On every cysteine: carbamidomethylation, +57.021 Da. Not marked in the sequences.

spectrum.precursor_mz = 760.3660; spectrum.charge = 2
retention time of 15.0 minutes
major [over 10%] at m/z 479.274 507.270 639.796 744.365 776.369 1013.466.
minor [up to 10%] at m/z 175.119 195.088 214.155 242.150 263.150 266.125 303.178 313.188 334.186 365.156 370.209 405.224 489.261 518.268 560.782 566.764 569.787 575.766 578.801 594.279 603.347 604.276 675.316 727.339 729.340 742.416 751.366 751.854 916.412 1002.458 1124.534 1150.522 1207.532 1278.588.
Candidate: (+42.01)-KAAGHPGDPESQQR [99%]
PTMs: acetylation on the N-terminus
Chemical formula: C62H98N22O23
Precursor error: -0.0 ppm
Matched intensity: 89%
Bond coverage: 10 of 13
Protein match: Talin-1 (TLN1, Q9Y490)
Position in protein: 1171-1184
Measured neutral mass: 1518.717 Da
Marked peaks:
175.12	y1
195.09	int(GH)
214.16	a2
242.15	b2
266.13	int(AGH)
303.18	y2
313.19	b3
370.21	b4
479.27	a5
489.26	b5-H2O
507.27	b5
518.27	y4
566.76	y10-H2O++
575.77	y10++
604.28	y11++
639.80	y12++
675.32	y13++
727.34	y6-NH3
744.37	y6
751.37	p-H2O++
751.85	p-NH3++
776.37	b8
916.41	y8
1002.46	b10
1013.47	y9
1150.52	y10
1278.59	y12

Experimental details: Organism of origin: Homo sapiens. Sample details: run type: fraction series; strain: Jurkat; material: cell lysate; extract: ubiquitinated peptides (COFRADIC enrichment); method: Q Exactive. Proteins were proteolysed with trypsin. Fragmentation | HCD.